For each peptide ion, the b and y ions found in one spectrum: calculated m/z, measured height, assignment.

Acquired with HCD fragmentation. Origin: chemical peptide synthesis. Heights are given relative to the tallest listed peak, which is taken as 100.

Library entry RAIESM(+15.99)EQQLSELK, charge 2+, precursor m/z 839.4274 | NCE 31
147.113 / 68 (y1)
260.197 / 100 (y2)
341.230 / 9 (b3)
389.239 / 22 (y3)
417.195 / 8 (b7²⁺)
470.272 / 38 (b4)
476.271 / 61 (y4)
481.224 / 20 (b8²⁺)
545.253 / 72 (b9²⁺)
557.304 / 6 (b5)
589.356 / 29 (y5)
601.795 / 43 (b10²⁺)
645.311 / 24 (b11²⁺)
704.340 / 18 (b6)
717.414 / 7 (y6)
833.382 / 19 (b7)
845.473 / 9 (y7)
961.441 / 50 (b8)
1089.499 / 50 (b9)
1202.583 / 20 (b10)
1208.583 / 7 (y10)
1289.615 / 23 (b11)
1418.658 / 41 (b12)
1531.742 / 12 (b13)

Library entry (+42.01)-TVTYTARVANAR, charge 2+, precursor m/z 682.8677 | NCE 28
175.119 / 38 (y1)
243.134 / 6 (b2)
246.156 / 100 (y2)
344.182 / 19 (b3)
431.236 / 7 (y4)
503.272 / 4 (b9²⁺)
530.305 / 10 (y5)
561.804 / 4 (y10²⁺)
608.293 / 6 (b5)
611.339 / 4 (y11²⁺)
835.431 / 7 (b7)
1005.536 / 18 (b9)
1119.579 / 7 (b10)
1190.616 / 13 (b11)

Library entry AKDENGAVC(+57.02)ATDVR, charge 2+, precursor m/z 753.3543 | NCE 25
175.119 / 7 (y1)
200.139 / 17 (b2)
274.187 / 100 (y2)
315.166 / 9 (b3)
389.214 / 5 (y3)
444.209 / 12 (b4)
490.262 / 6 (y4)
558.252 / 11 (b5)
561.299 / 8 (y5)
615.273 / 2 (b6)
653.788 / 1 (y12²⁺)
686.310 / 7 (b7)
717.836 / 10 (y13²⁺)
721.330 / 37 (y6)
785.379 / 15 (b8)
820.398 / 23 (y7)
891.435 / 10 (y8)
945.409 / 5 (b9)
948.457 / 26 (y9)
1016.447 / 2 (b10)
1062.500 / 19 (y10)
1117.494 / 1 (b11)
1191.542 / 11 (y11)
1232.521 / 50 (b12)
1306.569 / 26 (y12)
1331.590 / 2 (b13)

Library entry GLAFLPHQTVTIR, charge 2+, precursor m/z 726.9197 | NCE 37
171.113 / 26 (b2)
175.119 / 9 (y1)
242.150 / 59 (b3)
288.203 / 2 (y2)
389.218 / 6 (b4)
427.746 / 19 (y7²⁺)
432.740 / 5 (b8²⁺)
476.272 / 11 (y8²⁺)
488.319 / 3 (y4)
589.367 / 12 (y5)
717.425 / 27 (y6)
854.484 / 12 (y7)
951.537 / 100 (y8)
1064.621 / 12 (y9)
1211.690 / 5 (y10)
1282.727 / 3 (y11)

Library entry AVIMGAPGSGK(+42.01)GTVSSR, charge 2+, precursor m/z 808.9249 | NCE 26
171.113 / 3 (b2)
284.197 / 16 (b3)
349.183 / 2 (y3)
415.237 / 2 (b4)
472.259 / 3 (b5)
537.781 / 35 (y11²⁺)
543.296 / 14 (b6)
573.299 / 9 (y12²⁺)
601.810 / 2 (y13²⁺)
606.321 / 3 (y6)
667.330 / 10 (y14²⁺)
723.872 / 3 (y15²⁺)
833.448 / 3 (y8)
977.501 / 3 (y10)
1074.554 / 100 (y11)
1145.591 / 9 (y12)
1202.612 / 23 (y13)
1333.653 / 13 (y14)

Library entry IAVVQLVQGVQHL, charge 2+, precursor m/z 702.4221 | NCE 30
132.102 / 7 (y1)
185.128 / 91 (b2)
269.161 / 30 (y2)
284.197 / 100 (b3)
383.265 / 21 (b4)
390.722 / 2 (y7²⁺)
397.219 / 16 (y3)
496.288 / 7 (y4)
511.324 / 26 (b5)
553.309 / 58 (y5)
560.827 / 3 (y10²⁺)
624.408 / 21 (b6)
681.368 / 29 (y6)
723.476 / 4 (b7)
780.436 / 76 (y7)
851.535 / 3 (b8)
893.520 / 65 (y8)
1021.579 / 52 (y9)
1120.647 / 44 (y10)
1219.716 / 10 (y11)
1290.753 / 4 (y12)

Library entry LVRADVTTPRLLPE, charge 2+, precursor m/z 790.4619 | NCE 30
148.060 / 18 (y1)
213.160 / 10 (b2)
245.113 / 55 (y2)
369.261 / 20 (b3)
440.298 / 3 (b4)
555.325 / 100 (b5)
611.867 / 13 (b11²⁺)
668.409 / 53 (b12²⁺)
684.386 / 12 (y12²⁺)
716.935 / 11 (b13²⁺)
724.435 / 16 (y6)
733.920 / 4 (y13²⁺)
825.483 / 10 (y7)
856.489 / 17 (b8)
926.531 / 14 (y8)
1140.626 / 11 (y10)
1211.663 / 19 (y11)

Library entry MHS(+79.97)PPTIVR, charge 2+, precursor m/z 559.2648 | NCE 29
175.119 / 6 (y1)
269.107 / 54 (b2)
274.187 / 1 (y2)
341.716 / 4 (y6²⁺)
387.271 / 1 (y3)
436.105 / 14 (b3)
493.745 / 31 (y8²⁺)
682.425 / 100 (y6)
849.423 / 18 (y7)
986.482 / 2 (y8)